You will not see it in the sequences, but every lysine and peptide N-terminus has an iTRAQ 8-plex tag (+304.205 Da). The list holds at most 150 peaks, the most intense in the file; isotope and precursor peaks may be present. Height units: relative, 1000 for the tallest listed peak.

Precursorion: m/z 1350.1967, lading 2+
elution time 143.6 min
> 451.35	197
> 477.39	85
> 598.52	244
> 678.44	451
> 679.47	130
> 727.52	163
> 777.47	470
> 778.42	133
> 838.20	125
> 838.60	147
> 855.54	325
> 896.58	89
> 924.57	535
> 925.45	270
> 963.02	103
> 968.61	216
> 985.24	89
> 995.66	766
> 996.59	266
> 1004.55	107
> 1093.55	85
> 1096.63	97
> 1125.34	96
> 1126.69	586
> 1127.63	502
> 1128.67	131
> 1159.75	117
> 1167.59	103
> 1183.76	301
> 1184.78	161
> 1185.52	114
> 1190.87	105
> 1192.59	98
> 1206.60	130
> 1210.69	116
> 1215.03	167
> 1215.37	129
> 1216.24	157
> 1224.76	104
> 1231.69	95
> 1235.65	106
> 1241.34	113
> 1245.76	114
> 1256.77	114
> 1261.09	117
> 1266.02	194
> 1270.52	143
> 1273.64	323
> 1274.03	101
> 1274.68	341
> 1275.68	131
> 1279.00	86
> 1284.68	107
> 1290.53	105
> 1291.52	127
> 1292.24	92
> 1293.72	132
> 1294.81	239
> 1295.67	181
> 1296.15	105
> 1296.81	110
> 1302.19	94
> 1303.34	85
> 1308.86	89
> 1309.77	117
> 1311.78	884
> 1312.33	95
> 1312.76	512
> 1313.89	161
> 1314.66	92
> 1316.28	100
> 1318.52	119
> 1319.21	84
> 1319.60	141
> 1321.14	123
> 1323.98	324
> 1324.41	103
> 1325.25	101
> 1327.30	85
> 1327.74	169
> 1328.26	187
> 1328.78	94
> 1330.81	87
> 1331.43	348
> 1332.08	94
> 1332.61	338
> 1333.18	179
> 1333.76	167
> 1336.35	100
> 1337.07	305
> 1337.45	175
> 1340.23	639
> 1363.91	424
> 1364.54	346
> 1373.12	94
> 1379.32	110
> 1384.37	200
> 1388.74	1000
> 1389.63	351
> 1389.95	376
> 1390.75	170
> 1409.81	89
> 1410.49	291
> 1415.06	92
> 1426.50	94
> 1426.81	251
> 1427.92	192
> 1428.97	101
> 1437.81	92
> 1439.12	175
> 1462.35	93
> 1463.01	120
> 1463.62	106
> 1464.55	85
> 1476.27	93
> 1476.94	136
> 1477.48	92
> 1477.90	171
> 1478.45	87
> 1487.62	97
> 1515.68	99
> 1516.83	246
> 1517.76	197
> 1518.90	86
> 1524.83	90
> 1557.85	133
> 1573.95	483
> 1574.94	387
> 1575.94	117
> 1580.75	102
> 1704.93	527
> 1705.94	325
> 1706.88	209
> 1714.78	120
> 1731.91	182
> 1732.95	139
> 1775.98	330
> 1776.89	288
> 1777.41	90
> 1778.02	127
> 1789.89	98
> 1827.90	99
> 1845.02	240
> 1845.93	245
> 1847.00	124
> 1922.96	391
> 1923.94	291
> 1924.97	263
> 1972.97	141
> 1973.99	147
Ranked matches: {"ATSNVFAMFDQSQIQEFK": 0.99}
Calculated mass: 2698.3886 Da; Precursor error: -3.6 ppm; Explained intensity: 47%; Measured neutral mass: 2698.379 Da
Matched peaks: 1388.74 -> b10 | 1311.78 -> y8 | 995.66 -> b7 | 1126.69 -> b8 | 924.57 -> b6 | 1704.93 -> y11 | 1127.63 -> b8 iso1 | 1573.95 -> y10 | 777.47 -> b5 | 678.44 -> b4 | 1922.96 -> y13 | 1574.94 -> y10 iso1 | 1389.63 -> b10 iso1 | 1775.98 -> y12 | 855.54 -> y4 | 1705.94 -> y11 iso1 | 1273.64 -> b9 | 1183.76 -> y7 | 1923.94 -> y13 iso1 | 1776.89 -> y12 iso1 | 925.45 -> b6 iso1 | 996.59 -> b7 iso1 | 1426.81 -> y9 | 1516.83 -> b11 | 1845.93 -> b14 iso1 | 598.52 -> y2 | 1845.02 -> b14 | 968.61 -> y5 | 1517.76 -> b11 iso1 | 451.35 -> y1 | 1427.92 -> y9 iso1 | 1731.91 -> b13 | 727.52 -> y3 | 1184.78 -> y7 iso1 | 1973.99 -> b15 iso1 | 1972.97 -> b15 | 1732.95 -> b13 iso1 | 778.42 -> b5 iso1 | 679.47 -> b4 iso1 | 1827.90 -> b14-NH3 | 1096.63 -> y6 | 1409.81 -> y9-NH3 | 896.58 -> a6 | 477.39 -> b2

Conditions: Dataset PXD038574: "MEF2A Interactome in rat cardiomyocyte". The origin of the sample is Rattus norvegicus. Anti-Flag magnetic bead IP, acidic elution, trypsin digestion, iTRAQ 6-plex labelling, pooled, C18 desalting and high-pH reversed-phase fractionation; nano-LC C18 on Orbitrap Fusion with SPS-MS3 quantification. Recorded for this sample: strain: Sprague Dawley; material: primary neonatal cardiomyocytes; treatment: anti-Flag immunoprecipitation; medium: DMEM/F12 with 10% fetal bovine serum; mixed conditions: 3 Flag-MEF2A transfected and 3 non-transfected control IPs. Peptides were generated by digestion with trypsin. MS instrument: Orbitrap Fusion | fragmentation: CID. MS2 resolution: low (0.5 m/z tolerance).